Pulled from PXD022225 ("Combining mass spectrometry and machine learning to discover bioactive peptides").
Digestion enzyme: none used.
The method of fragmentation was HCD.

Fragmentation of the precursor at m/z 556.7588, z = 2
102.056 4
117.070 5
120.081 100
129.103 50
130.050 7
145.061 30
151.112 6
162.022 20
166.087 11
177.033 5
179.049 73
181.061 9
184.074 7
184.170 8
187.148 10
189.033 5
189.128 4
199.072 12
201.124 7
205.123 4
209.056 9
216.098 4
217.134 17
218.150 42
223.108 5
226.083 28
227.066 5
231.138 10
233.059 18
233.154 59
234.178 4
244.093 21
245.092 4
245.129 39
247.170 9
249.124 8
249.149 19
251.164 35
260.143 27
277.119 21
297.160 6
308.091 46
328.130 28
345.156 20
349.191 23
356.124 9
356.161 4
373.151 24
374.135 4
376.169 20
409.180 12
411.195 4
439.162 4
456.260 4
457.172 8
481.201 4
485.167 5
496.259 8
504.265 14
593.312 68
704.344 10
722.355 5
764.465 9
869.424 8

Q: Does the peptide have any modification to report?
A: None to report.

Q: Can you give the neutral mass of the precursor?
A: In daltons, 1111.503, from (m/z − 1.00728) × 2.

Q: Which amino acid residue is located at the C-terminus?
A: Alanine (A)

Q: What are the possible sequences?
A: ENFEPFMKA
Probability correct: 0.99

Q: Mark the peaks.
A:
a1	102.056
imm F	120.081
y2-NH3	201.124
a2	216.098
y2	218.150
b2-H2O	226.083
b2-NH3	227.066
b2	244.093
y5 2+	297.160
y3	349.191
b3-H2O	373.151
b3-NH3	374.135
internal PFM	376.169
y4	496.259
internal PFMK	504.265
y5	593.312
y6-H2O	704.344
y6	722.355
y7	869.424

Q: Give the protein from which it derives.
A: Fatty acid-binding protein, liver (Fabp1, P12710), residues 13 to 21.